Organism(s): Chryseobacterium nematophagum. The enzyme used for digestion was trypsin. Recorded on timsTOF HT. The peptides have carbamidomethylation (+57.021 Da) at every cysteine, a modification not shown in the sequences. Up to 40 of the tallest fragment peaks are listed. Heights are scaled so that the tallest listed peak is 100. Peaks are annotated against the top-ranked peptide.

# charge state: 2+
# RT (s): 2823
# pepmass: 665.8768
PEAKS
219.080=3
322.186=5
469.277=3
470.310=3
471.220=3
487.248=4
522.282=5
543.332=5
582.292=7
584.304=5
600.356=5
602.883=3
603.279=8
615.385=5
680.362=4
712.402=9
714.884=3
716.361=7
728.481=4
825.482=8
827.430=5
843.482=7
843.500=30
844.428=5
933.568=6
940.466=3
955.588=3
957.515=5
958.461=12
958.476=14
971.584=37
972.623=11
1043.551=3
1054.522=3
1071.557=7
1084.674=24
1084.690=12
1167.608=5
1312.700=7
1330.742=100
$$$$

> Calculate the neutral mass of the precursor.
(m/z − 1.00728) × 2 = 1329.739 Da.

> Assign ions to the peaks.
219.080	a2
469.277	int(IQNL)
471.220	b4-NH3
584.304	b10-NH3++
600.356	y10++
603.279	b5
615.385	y5
716.361	b6
825.482	y7-H2O
843.500	y7
844.428	b7
940.466	b8-H2O
958.461	b8
971.584	y8
1043.551	a9
1054.522	b9-NH3
1071.557	b9
1084.674	y9
1167.608	b10-NH3
1330.742	precursor

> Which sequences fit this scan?
MDIKDIQNLIK [99%]

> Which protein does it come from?
Biotin carboxyl carrier protein of acetyl-CoA carboxylase (accB, A0A3M7L821), residues 1 to 11.

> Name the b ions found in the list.
b5, b6, b7, b8 and b9.

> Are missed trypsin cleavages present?
1 left uncut: after K4.

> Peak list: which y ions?
y5, y7, y8, y9 and y10.